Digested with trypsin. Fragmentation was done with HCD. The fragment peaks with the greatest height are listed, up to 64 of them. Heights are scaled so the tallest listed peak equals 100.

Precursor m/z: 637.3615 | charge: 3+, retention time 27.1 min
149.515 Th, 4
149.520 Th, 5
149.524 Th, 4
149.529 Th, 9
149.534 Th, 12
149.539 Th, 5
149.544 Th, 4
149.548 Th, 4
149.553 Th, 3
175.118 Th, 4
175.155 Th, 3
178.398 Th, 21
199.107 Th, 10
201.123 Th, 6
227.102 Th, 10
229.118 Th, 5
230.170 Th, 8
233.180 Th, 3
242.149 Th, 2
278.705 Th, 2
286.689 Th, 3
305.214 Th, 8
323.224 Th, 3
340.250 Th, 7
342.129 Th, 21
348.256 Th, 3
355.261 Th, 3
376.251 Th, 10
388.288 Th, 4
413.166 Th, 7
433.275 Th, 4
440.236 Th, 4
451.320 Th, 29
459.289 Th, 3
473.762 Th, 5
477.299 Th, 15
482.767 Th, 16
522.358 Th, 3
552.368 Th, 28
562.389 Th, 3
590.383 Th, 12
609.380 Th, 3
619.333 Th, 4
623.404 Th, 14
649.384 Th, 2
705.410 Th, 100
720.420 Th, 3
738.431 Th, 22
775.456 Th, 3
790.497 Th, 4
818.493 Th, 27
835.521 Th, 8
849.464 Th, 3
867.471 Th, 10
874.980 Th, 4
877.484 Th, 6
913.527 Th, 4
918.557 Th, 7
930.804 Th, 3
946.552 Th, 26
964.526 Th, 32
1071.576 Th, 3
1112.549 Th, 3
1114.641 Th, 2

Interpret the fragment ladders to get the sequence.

Precursor m/z 637.3615 at 3+ works out to 1909.063 Da neutral mass.

Starting from water plus a proton (19.018), the y series reads from the C-terminus:
y1 451.320: +432.302 = K(+304.21)
y2 552.368: +101.048 = T
y3 623.404: +71.036 = A
y4 738.431: +115.027 = D
y5 867.471: +129.040 = E
y6 964.526: +97.055 = P
Remaining mass between the last y ion and MH+: 945.54 = an unresolved gap

b series, reading in from the N-terminus, initial value a proton (1.007):
b1 376.251: +375.244 = A with the terminal +304.21
b2 477.299: +101.048 = T
b3 590.383: +113.084 = L/I
b4 705.410: +115.027 = D
b5 818.493: +113.083 = L/I
b6 946.552: +128.059 = Q

The assignment is (tmtpro)-ATIDLQPEDATK(tmtpro), and calculation gives its mass as 1909.065 Da. The masses do not tell L from I, so that choice is not read from the ladders.

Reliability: confident, 99%
Fragment annotation: 199.107 = internal PE-CO | 201.123 = internal ID-CO | 227.102 = internal PE | 229.118 = internal ID | 242.149 = internal LQ | 305.214 = intact tag | 342.129 = internal PED | 348.256 = a1 | 376.251 = b1 | 413.166 = internal PEDA | 451.320 = y1 | 459.289 = b2-H2O | 473.762 = y6-H2O++ | 477.299 = b2 | 482.767 = y6++ | 552.368 = y2 | 562.389 = a3 | 590.383 = b3 | 623.404 = y3 | 705.410 = b4 | 720.420 = y4-H2O | 738.431 = y4 | 790.497 = a5 | 818.493 = b5 | 849.464 = y5-H2O | 867.471 = y5 | 918.557 = a6 | 946.552 = b6 | 964.526 = y6